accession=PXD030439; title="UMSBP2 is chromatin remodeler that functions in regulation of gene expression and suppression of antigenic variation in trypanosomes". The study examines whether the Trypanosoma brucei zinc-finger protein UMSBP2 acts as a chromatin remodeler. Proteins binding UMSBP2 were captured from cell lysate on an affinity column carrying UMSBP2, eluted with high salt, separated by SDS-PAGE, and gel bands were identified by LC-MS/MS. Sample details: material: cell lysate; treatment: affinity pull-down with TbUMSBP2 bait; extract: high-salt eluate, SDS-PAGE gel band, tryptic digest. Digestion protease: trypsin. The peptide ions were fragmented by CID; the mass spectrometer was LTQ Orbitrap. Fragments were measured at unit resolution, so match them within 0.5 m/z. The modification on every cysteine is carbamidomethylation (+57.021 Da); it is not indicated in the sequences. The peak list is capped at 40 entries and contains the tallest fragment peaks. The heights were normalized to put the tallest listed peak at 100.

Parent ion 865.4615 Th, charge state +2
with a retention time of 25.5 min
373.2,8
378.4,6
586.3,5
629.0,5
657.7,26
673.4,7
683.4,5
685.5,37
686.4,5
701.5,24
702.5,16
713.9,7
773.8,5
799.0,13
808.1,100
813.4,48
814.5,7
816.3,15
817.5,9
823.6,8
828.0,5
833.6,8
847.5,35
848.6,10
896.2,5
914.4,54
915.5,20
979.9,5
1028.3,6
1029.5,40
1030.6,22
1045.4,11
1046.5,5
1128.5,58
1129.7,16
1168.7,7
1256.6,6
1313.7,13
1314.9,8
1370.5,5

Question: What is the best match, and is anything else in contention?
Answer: DSTLGKVDTGAPNIVSR
Estimated probability: 99%
Alternatives: none found

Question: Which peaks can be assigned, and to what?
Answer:
* 657.7 = y13++
* 673.4 = a7
* 683.4 = b7-H2O
* 685.5 = y6 or b14++
* 701.5 = b7
* 713.9 = y14++
* 799.0 = y16-H2O++
* 808.1 = y16++
* 813.4 = y8
* 814.5 = y8 iso1
* 816.3 = b8
* 914.4 = y9
* 915.5 = y9 iso1
* 1028.3 = b11-NH3
* 1029.5 = y10
* 1030.6 = y10 iso1
* 1045.4 = b11
* 1046.5 = b11 iso1
* 1128.5 = y11
* 1129.7 = y11 iso1
* 1313.7 = y13
* 1314.9 = y13 iso1

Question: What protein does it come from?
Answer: ATP synthase subunit alpha, mitochondrial (Tb427.07.7420, Q9GS23), residues 160 to 176.

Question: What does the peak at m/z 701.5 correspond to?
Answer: What appears at m/z 701.5 is b7, namely the first 7 residues (DSTLGKV), charge 1+.

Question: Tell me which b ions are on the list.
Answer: b7, b8 and b11.